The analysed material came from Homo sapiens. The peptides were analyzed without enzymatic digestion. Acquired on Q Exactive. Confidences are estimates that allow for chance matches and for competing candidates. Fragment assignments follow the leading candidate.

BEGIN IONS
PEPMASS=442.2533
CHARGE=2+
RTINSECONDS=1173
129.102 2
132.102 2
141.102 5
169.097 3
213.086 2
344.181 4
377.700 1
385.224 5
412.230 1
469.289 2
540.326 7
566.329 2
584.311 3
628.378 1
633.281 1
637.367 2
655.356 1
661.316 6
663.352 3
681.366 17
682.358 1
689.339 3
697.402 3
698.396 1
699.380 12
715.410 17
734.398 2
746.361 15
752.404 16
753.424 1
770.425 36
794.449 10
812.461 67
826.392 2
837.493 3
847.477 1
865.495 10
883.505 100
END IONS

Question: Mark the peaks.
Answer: 132.102 = y1 +L | 344.181 = y3 +PD | 628.378 = y5 +RK | 715.410 = y6 +S | 812.461 = y7 +P | 169.097 = b2 +AP | 412.230 = b4 +SR | 540.326 = b5 +K | 752.404 = b7 +PD | 697.402 = y6-18 | 794.449 = y7-18 | 734.398 = b7-18 | 141.102 = a2 | 883.505 = parent | 469.289 = internal PSRK | 681.366 = internal PSRKPD

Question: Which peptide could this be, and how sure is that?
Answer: APSRKPDL, probability 0.99